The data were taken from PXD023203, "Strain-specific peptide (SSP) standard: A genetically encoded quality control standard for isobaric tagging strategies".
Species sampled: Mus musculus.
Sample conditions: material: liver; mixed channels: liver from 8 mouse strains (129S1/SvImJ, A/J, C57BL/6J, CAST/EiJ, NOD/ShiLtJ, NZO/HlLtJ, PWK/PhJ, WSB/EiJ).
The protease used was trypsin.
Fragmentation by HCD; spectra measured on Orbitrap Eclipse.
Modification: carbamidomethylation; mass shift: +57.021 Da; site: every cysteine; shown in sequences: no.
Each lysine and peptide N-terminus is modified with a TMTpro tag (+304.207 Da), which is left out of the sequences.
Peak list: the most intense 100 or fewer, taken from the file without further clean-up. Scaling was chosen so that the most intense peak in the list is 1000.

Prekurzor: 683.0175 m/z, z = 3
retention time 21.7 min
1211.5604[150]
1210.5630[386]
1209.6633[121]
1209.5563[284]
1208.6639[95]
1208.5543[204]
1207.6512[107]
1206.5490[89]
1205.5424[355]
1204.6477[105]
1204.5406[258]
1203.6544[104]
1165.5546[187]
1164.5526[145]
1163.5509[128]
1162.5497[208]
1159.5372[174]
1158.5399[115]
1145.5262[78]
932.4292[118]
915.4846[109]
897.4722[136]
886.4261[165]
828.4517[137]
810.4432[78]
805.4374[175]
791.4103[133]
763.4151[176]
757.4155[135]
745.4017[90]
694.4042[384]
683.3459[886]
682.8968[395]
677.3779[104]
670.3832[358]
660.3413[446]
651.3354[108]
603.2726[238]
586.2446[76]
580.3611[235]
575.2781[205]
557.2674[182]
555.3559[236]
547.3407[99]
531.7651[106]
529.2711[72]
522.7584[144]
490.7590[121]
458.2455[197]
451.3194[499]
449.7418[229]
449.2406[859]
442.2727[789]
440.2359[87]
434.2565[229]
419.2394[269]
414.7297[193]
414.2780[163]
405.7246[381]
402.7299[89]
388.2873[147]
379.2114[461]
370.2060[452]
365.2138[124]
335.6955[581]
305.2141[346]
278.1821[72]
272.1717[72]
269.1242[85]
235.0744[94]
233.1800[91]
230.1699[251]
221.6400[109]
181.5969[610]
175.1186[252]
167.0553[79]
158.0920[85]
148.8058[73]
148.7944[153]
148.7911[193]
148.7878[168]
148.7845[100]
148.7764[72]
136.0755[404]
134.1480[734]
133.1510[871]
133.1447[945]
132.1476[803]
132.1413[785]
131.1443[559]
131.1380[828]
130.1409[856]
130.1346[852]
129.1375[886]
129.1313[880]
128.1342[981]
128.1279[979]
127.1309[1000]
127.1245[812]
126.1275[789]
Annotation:
m/z 451.3194: y1 +K
m/z 580.3611: y2 +E
m/z 694.4042: y3 +N
m/z 442.2727: b1 +H
m/z 221.6400: b1++
m/z 555.3559: b2 +I
m/z 278.1821: b2++
m/z 670.3832: b3 +D
m/z 335.6955: b3++
m/z 757.4155: b4 +S
m/z 379.2114: b4++
m/z 828.4517: b5 +A
m/z 414.7297: b5++
m/z 915.4846: b6 +S
m/z 458.2455: b6++
m/z 531.7651: b7++ +M(+15.99)
m/z 677.3779: y3-NH3
m/z 805.4374: y4-NH3
m/z 402.7299: y4-H2O++
m/z 370.2060: b4-H2O++
m/z 810.4432: b5-H2O
m/z 405.7246: b5-H2O++
m/z 897.4722: b6-H2O
m/z 449.2406: b6-H2O++
m/z 522.7584: b7-H2O++
m/z 414.2780: a1
m/z 235.0744: int SM(+15.99)
m/z 136.0755: immonium Y
m/z 305.2141: whole tag
m/z 126.1275: reporter ion
m/z 127.1245: reporter ion
m/z 127.1309: reporter ion
m/z 128.1279: reporter ion
m/z 128.1342: reporter ion
m/z 129.1313: reporter ion
m/z 129.1375: reporter ion
m/z 130.1346: reporter ion
m/z 130.1409: reporter ion
m/z 131.1380: reporter ion
m/z 131.1443: reporter ion
m/z 132.1413: reporter ion
m/z 132.1476: reporter ion
m/z 133.1447: reporter ion
m/z 133.1510: reporter ion
m/z 134.1480: reporter ion
m/z 449.7418: b6-H2O++ iso1
Suggested sequence: HIDSASM(+15.99)YQNEK
Match confidence: 99%
PTMs: oxidation on M7 | Molecular formula: C75[13C]14H141N19[15N]4O29S | Theoretical neutral mass: 2046.0337 Da | Error: -1.5 ppm | Source protein: Estradiol 17 beta-dehydrogenase 5 (Akr1c6, P70694) | Species: Mus musculus | Observed mass: 2046.031 Da | Order not fixed by the main ion series: Y8-Q9